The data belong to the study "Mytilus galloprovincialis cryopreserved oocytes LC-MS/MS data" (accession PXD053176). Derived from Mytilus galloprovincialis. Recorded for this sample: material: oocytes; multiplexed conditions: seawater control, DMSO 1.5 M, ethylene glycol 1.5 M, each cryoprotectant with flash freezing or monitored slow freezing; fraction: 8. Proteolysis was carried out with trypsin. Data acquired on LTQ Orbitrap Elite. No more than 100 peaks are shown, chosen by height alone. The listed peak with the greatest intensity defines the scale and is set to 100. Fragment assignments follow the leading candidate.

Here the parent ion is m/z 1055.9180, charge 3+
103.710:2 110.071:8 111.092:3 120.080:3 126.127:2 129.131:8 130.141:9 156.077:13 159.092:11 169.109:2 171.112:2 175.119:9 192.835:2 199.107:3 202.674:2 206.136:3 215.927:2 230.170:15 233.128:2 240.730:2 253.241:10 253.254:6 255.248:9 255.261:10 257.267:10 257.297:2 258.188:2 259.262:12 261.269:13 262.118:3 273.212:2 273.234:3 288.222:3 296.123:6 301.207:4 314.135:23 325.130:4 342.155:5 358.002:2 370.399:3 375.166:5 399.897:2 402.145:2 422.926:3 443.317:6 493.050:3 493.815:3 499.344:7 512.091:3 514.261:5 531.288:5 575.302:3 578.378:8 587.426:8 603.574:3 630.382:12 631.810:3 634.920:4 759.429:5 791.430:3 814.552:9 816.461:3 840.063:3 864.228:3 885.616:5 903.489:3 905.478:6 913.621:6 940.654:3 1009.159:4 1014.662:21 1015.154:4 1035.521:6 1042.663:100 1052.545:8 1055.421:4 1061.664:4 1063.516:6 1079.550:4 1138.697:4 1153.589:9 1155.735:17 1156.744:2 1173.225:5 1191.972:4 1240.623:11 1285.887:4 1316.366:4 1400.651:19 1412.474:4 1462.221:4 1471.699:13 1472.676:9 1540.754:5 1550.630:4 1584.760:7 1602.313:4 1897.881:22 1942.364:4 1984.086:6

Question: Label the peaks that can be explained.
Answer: 1042.663 -> b5; 314.135 -> internal PTD; 1897.881 -> y16; 1014.662 -> a5; 1400.651 -> y11; 1155.735 -> b6; 230.170 -> tag ion; 1471.699 -> y12; 1240.623 -> y10; 814.552 -> b3; 130.141 -> tag reporter; 1153.589 -> y9; 175.119 -> y1; 1052.545 -> y8; 129.131 -> tag reporter; 587.426 -> b1; 578.378 -> b6^2; 1584.760 -> y13; 296.123 -> internal PTD-H2O; 913.621 -> b4; 905.478 -> y7; 1035.521 -> y8-NH3; 531.288 -> y4; 514.261 -> y4-NH3; 634.920 -> b7^2; 1138.697 -> b6-NH3; 199.107 -> internal PT; 120.080 -> imm F; 791.430 -> y6; 262.118 -> internal FN; 171.112 -> internal PT-CO; 1156.744 -> b6 isotope; 126.127 -> tag reporter

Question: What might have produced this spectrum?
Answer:
#1 [TMT6plex]-K[TMT6plex]INVEILPTDIAC[Carbamidomethyl]STFNFLNLER 0.99

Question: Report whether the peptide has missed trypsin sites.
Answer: Yes, 1; the enzyme did not cut after K1.